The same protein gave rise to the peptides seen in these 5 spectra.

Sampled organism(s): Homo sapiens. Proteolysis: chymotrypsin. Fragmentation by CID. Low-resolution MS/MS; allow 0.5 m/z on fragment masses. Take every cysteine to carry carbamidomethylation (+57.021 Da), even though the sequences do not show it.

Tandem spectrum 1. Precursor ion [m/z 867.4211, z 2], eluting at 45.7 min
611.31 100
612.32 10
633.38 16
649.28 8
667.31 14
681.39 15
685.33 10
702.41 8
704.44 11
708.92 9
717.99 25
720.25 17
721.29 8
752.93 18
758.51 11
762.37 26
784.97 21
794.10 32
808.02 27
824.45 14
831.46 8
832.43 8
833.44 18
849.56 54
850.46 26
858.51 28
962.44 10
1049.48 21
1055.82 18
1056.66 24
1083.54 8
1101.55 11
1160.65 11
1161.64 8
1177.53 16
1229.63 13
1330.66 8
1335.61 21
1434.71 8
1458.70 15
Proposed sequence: LWVGTGASEAEKTGAQE (prob. 99%)
What each peak is:
y6 633.38
y7 762.37
y8 833.44
y9 962.44
y10 1049.48
y12 1177.53
y14 1335.61
y15 1434.71
y15^2 717.99
b7 685.33
b11 1101.55
b12 1229.63
b13 1330.66
b15 1458.70
b16^2 794.10
b7-H2O 667.31
b11-H2O 1083.54
precursor-H2O^2 858.51

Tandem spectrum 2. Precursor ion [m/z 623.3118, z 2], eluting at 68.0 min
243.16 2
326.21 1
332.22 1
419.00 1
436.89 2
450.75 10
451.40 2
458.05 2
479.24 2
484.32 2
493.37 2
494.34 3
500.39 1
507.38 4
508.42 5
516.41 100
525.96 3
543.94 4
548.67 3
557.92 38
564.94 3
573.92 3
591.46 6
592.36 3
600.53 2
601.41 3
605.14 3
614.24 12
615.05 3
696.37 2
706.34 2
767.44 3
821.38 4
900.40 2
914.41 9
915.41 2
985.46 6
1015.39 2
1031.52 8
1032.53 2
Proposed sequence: VDPLDRAM[Oxidation]AEL (prob. 99%)
What each peak is:
y3 332.22
y4 479.24
y6 706.34
y7 821.38
y9 1031.52
y9^2 516.41
y10^2 573.92
b6 696.37
b7 767.44
b8 914.41
b9 985.46
b10^2 557.92
precursor-H2O^2 614.24
b8+i 915.41
y9+i 1032.53

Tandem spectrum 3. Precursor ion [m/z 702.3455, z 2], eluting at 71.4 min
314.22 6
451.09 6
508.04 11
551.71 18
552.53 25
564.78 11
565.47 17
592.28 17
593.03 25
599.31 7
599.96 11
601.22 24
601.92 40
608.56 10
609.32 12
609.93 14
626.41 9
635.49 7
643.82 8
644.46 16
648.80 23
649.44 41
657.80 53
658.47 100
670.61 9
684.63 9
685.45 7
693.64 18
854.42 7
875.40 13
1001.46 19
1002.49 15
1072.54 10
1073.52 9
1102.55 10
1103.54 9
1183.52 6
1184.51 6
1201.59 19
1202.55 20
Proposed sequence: SVDPLDRAM[Oxidation]AELA (prob. 98%)
What each peak is:
y10 1102.55
y10^2 551.71
b8 854.42
b9 1001.46
b10 1072.54
b11 1201.59
b12^2 657.80
y3-H2O 314.22
y8-NH3 875.40
b11-H2O 1183.52
b11-NH3 1184.51
a6 599.31
b6-H2O or y11^2 609.32
precursor-H2O^2 693.64
b10+i 1073.52

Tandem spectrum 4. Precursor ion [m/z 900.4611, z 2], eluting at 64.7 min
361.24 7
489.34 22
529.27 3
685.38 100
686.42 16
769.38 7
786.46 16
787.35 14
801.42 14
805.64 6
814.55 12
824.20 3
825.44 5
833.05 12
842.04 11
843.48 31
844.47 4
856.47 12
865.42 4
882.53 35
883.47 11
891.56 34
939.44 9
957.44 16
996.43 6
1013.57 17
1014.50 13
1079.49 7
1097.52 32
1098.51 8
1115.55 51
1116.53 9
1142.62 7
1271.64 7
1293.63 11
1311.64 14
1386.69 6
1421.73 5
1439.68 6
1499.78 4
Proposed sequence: TAQLDEELGGTPVQSRV (prob. 98%)
What each peak is:
y3 361.24
y4 489.34
y6 685.38
y7 786.46
y8 843.48
y10 1013.57
y11 1142.62
y12 1271.64
y13 1386.69
y14 1499.78
y15^2 814.55
b5 529.27
b7 787.35
b9 957.44
b10 1014.50
b11 1115.55
b13 1311.64
b14 1439.68
b16^2 842.04
y8-H2O 825.44
y15-H2O^2 805.64
b9-H2O 939.44
b10-H2O 996.43
b11-H2O 1097.52
b13-H2O 1293.63
b14-H2O 1421.73
b16-H2O^2 833.05
y9-H2O or b8-H2O 882.53
precursor-H2O^2 891.56
y6+i 686.42
y8+i 844.47
b11+i 1116.53

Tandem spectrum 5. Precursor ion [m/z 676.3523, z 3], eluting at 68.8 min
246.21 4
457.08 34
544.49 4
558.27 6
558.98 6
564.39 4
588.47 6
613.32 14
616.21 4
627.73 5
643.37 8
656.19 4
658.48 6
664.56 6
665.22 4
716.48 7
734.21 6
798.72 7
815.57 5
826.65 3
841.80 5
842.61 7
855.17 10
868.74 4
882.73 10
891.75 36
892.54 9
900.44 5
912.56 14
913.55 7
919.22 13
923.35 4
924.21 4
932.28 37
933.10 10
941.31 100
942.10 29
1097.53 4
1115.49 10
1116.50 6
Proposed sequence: TAQLDEELGGTPVQSRVVQ (prob. 99%)
What each peak is:
y2 246.21
y5 588.47
y6 716.48
y7 815.57
y8 912.56
y8^2 457.08
y11^2 564.39
b6 658.48
b8 900.44
b11 1115.49
b11^2 558.27
b17^2 891.75
b18^2 941.31
y16-H2O^2 855.17
y17-H2O^2 919.22
b11-H2O 1097.53
b17-H2O^2 882.73
b18-H2O^2 932.28
y8+i 913.55
b11+i 1116.50

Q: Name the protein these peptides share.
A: Gelsolin (GSN, P06396).

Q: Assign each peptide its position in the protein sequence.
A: TAQLDEELGGTPVQSRV (510-526), TAQLDEELGGTPVQSRVVQ (510-528), LWVGTGASEAEKTGAQE (604-620), SVDPLDRAMAELA (769-781), VDPLDRAMAEL (770-780).

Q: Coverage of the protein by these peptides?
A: The protein has 782 residues and they cover 49 of them (6%).